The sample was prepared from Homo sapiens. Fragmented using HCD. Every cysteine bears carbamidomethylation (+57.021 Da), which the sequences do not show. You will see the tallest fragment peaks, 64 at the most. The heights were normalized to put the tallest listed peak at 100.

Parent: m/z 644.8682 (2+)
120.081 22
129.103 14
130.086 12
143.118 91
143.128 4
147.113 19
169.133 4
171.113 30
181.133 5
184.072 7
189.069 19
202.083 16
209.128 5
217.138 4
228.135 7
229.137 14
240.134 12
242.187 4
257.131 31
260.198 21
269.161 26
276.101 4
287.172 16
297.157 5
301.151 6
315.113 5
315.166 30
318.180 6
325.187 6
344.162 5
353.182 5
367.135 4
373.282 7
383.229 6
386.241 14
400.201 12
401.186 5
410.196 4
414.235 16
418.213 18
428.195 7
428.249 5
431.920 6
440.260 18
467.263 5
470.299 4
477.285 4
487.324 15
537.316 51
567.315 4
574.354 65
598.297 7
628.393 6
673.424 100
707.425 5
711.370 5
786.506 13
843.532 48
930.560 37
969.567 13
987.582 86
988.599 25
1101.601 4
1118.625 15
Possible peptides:
1) GLMGSGIVSNLLK (confident, 99%)
Modified residues: none | Formula: C56H101N15O17S | Mass error: -0.2 ppm | Explained intensity: 67% | Source protein: Cytokine-like nuclear factor N-PAC (GLYR1, Q49A26) | Protein positions: 276-288 | Order not shown by the fragments: G1-L2
Matched peaks: 129.10: y1-H2O | 130.09: y1-NH3 | 143.12: a2 | 147.11: y1 | 171.11: b2 | 184.07: int(SN-H2O) | 189.07: int(MG) | 202.08: int(SN) | 228.14: int(NL) | 242.19: y2-H2O | 260.20: y2 | 276.10: int(MGS) | 297.16: int(SNL-H2O) | 301.15: int(VSN) | 315.17: int(SNL) | 373.28: y3 | 414.24: int(IVSN) | 428.20: b5-H2O | 428.25: int(SNLL) | 470.30: y4-NH3 | 487.32: y4 | 574.35: y5 | 598.30: b7-H2O | 673.42: y6 | 786.51: y7 | 843.53: y8 | 930.56: y9 | 969.57: y10-H2O | 987.58: y10 | 1101.60: y11-NH3 | 1118.63: y11